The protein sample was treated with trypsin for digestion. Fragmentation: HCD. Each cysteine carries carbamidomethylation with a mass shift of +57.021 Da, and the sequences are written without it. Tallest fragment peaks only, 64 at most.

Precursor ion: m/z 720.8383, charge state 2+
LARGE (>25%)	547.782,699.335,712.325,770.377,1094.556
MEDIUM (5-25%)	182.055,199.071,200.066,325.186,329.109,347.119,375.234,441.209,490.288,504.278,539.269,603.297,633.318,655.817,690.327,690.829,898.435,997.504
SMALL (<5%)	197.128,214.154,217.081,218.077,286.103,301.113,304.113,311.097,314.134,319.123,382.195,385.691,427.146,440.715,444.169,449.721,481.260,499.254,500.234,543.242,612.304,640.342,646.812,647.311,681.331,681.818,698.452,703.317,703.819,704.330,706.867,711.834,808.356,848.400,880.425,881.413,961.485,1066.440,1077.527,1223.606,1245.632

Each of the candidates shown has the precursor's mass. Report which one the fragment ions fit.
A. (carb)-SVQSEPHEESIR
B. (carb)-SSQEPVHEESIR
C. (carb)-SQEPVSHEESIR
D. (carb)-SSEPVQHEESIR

D, (carb)-SSEPVQHEESIR.

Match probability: 99%
Fragment annotation: internal PV = 197.13; internal SE-H2O = 199.07; b2-H2O+ = 200.07; internal SE = 217.08; b2+ = 218.08; internal SEP = 314.13; a3+ = 319.12; internal PVQ = 325.19; b3-H2O+ = 329.11; b3+ = 347.12; y3+ = 375.23; y6++ = 385.69; y7-H2O++ = 440.72; y7-NH3++ = 441.21; b4+ = 444.17; y7++ = 449.72; y8++ = 499.25; y4+ = 504.28; y9-NH3++ = 539.27; b5+ = 543.24; y9++ = 547.78; y10-H2O++ = 603.30; y10++ = 612.30; y5+ = 633.32; y11-H2O++ = 646.81; y11-NH3++ = 647.31; y11++ = 655.82; prec-H2O++ = 711.83; prec-NH3++ = 712.33; y6+ = 770.38; b7+ = 808.36; y7-H2O+ = 880.43; y7-NH3+ = 881.41; y7+ = 898.44; y8+ = 997.50; b9+ = 1066.44; y9-NH3+ = 1077.53; y9+ = 1094.56; y10+ = 1223.61